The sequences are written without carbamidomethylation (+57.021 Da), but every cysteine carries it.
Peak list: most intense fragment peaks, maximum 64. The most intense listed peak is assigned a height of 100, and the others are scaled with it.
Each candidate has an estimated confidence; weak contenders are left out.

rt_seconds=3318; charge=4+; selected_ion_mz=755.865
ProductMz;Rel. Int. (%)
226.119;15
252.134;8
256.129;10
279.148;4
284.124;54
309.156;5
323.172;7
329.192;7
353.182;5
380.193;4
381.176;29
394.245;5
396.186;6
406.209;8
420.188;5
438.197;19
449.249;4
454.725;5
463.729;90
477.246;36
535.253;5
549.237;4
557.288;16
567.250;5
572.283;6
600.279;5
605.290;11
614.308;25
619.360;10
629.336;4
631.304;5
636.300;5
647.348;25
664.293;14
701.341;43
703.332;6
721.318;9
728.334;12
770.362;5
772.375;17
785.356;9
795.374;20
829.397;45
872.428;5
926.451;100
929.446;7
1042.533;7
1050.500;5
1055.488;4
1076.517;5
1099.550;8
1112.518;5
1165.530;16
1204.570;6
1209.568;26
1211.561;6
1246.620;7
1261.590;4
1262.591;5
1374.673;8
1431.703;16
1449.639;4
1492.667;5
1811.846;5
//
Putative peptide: GLPGPPGAP(+15.99)GPQGFQGPPGEPGEPGASGPMGPR [65%]
Neutral mass: 3019.431 Da
What each peak is: 226.119 -> internal PQ | 252.134 -> internal PGP | 279.148 -> y5(2+) | 284.124 -> internal PGE | 309.156 -> internal GPPG | 323.172 -> internal PPGA | 329.192 -> y3 | 380.193 -> internal QGPP | 381.176 -> internal PPGE | 396.186 -> internal P(+15.99)GPQ | 406.209 -> internal PGPPG | 438.197 -> internal PGEPG | 454.725 -> y10-18(2+) | 463.729 -> y10(2+) | 477.246 -> internal PGPPGA | 535.253 -> internal PPGEPG | 557.288 -> y5 | 600.279 -> internal P(+15.99)GPQGF | 605.290 -> y13(2+) | 614.308 -> y6 | 619.360 -> a8 | 629.336 -> b8-18 | 647.348 -> b8 | 701.341 -> y7 | 772.375 -> y8 | 795.374 -> y17(2+) | 829.397 -> y9 | 926.451 -> y10 | 1042.533 -> b12 | 1055.488 -> y11 | 1099.550 -> b13 | 1112.518 -> y12 | 1209.568 -> y13 | 1246.620 -> b14 | 1374.673 -> b15 | 1431.703 -> b16 | 1492.667 -> y16 | 1811.846 -> b20

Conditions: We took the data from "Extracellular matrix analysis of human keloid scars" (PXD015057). The sample was obtained from Homo sapiens. Recorded for this sample: material: dermis (de-epithelialized skin); extract: 4 M guanidine hydrochloride (integral ECM fraction). Protein digestion was performed with trypsin. The mass spectrometer used for acquisition was Q Exactive.